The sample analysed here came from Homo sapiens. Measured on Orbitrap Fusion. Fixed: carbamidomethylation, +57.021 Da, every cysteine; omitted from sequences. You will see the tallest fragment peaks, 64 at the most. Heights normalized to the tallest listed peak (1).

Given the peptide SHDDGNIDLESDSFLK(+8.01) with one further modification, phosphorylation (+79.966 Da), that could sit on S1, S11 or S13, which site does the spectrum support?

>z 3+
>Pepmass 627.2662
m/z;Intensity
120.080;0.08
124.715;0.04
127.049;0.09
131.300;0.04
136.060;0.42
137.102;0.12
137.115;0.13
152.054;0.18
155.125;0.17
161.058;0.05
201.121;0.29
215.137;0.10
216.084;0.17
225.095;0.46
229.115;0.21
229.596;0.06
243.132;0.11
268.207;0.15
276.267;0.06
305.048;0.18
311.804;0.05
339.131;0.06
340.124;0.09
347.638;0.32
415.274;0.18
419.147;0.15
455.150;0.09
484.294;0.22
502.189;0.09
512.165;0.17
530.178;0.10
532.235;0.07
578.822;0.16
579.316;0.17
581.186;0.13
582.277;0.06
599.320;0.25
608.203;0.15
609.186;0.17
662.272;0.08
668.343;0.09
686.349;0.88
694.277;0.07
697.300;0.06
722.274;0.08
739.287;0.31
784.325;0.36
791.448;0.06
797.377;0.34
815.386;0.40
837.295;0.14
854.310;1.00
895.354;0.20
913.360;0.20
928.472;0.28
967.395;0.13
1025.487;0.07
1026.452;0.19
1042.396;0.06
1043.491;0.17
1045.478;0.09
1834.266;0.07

Assigned site S13: SHDDGNIDLESDS(+79.97)FLK(+8.01). ion(s): y4 at 582.277 and y5 at 697.300 | fits: S13 | does not fit: S11. For b2 at 225.095, b7 at 739.287 and y6 at 784.325, S13 gives a match and placement on S1 gives none.

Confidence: 0.99
Matched peaks:
120.080  immonium F
137.115  y1-18
155.125  y1
201.121  int ID-28
215.137  int LE-28
225.095  b2
229.115  int ID
243.132  int LE
268.207  y2
340.124  b3
415.274  y3
419.147  b8-17^2+
455.150  b4
484.294  y4-98
512.165  b5
582.277  y4
599.320  y5-98
608.203  b6-18
609.186  b6-17
686.349  y6-98
697.300  y5
722.274  b7-17
739.287  b7
784.325  y6
815.386  y7-98
837.295  b8-17
854.310  b8
895.354  y7-18
913.360  y7
928.472  y8-98
967.395  b9
1026.452  y8
1043.491  y9-98